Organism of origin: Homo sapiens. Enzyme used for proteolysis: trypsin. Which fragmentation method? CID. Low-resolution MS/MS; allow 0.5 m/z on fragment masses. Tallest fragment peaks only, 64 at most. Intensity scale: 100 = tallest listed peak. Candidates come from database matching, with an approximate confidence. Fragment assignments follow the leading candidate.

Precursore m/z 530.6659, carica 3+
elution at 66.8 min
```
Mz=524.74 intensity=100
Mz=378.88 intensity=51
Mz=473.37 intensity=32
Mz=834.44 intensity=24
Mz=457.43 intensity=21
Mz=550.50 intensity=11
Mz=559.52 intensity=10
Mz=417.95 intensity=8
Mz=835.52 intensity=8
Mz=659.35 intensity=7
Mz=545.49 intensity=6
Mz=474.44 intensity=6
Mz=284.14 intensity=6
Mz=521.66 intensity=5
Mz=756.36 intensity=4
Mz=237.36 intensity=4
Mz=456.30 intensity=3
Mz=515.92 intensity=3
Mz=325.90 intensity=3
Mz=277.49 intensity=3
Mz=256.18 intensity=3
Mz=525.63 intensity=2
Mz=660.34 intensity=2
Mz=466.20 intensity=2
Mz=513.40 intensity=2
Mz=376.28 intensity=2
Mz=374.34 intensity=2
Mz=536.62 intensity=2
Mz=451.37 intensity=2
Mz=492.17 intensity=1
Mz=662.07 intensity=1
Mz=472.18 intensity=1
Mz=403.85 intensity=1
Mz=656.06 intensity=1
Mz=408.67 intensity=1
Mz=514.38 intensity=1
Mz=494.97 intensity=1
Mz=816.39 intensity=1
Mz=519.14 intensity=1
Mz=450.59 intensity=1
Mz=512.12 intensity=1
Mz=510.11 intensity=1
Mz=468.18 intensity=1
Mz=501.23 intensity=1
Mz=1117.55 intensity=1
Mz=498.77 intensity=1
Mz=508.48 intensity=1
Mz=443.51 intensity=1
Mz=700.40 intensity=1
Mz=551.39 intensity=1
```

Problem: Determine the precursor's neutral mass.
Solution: 1588.976 Da, i.e. (m/z − 1.00728) × 3.

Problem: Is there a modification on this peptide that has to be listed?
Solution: Yes, the peptide bears a TMT 6/10/11-plex tag on the N-terminus and a TMT 6/10/11-plex tag on K10.

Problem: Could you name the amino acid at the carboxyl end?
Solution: Lysine, written K.

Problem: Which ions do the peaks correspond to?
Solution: y2 +PK[+229.1629] at 473.37, y2++ at 237.36, y3 +W at 659.35, y4 +P at 756.36, y4++ at 378.88, b6 at 834.44, b6++ at 417.95, b7++ +P at 466.20, b8++ +W at 559.52, b7-H2O++ at 457.43, b8-H2O++ at 550.50, precursor-H2O+++ at 524.74, y2 isotope at 474.44, y3 isotope at 660.34, b6 isotope at 835.52

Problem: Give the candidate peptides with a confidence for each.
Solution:
#1 [+229.1629]-ILPPPSPWPK[+229.1629], very high, 99%

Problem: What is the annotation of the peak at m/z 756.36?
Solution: mz=756.36; ion=y4; description=the last 4 residues (PWPK), charge 1+

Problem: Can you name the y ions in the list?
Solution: y2, y3 and y4.

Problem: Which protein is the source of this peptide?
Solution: ADP-ribosylation factor-binding protein GGA2 (GGA2, Q9UJY4), residues 172 to 181.